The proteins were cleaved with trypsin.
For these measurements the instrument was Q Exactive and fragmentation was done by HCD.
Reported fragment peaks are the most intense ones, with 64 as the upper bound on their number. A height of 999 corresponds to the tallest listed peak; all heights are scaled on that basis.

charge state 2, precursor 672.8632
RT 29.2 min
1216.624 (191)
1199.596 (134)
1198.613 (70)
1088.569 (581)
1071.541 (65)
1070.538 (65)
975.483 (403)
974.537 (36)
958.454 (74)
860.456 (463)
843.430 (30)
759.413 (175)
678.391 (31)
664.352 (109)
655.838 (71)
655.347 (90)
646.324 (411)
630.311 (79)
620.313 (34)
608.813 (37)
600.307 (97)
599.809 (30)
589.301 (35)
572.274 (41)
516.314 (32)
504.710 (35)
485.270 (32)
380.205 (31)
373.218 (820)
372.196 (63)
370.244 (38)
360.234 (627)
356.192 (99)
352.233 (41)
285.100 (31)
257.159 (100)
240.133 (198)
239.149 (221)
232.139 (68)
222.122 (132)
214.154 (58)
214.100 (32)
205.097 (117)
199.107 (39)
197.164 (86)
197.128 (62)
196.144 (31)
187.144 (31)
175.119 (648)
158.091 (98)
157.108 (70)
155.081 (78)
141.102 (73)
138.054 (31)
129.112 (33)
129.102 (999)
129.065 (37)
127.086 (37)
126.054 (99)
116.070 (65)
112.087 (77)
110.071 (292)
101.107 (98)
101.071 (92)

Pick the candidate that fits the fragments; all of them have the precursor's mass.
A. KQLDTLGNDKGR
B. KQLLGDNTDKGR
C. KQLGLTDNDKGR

A, sequence KQLDTLGNDKGR. In terms of matched b and y ions, the counts are 15 for A, 9 for B and 10 for C.

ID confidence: firm
Explained peaks:
* 175.119 = y1
* 360.234 = y3
* 1088.569 = y10
* 860.456 = y8
* 646.324 = y6
* 975.483 = y9
* 239.149 = b2-H2O
* 240.133 = b2-NH3
* 1216.624 = y11
* 759.413 = y7
* 1199.596 = y11-NH3
* 664.352 = parent-NH3²⁺
* 257.159 = b2
* 158.091 = y1-NH3
* 101.107 = a1
* 600.307 = y11-NH3²⁺
* 101.071 = imm(Q)
* 112.087 = imm(R-NH3)
* 958.454 = y9-NH3
* 1198.613 = y11-H2O
* 157.108 = y1-H2O
* 232.139 = y2
* 1071.541 = y10-NH3
* 572.274 = y5-NH3
* 352.233 = b3-H2O
* 370.244 = b3
* 608.813 = y11²⁺
* 589.301 = y5
* 129.112 = imm(R)
* 485.270 = b4
* 380.205 = y7²⁺
* 843.430 = y8-NH3
* 599.809 = y11-H2O²⁺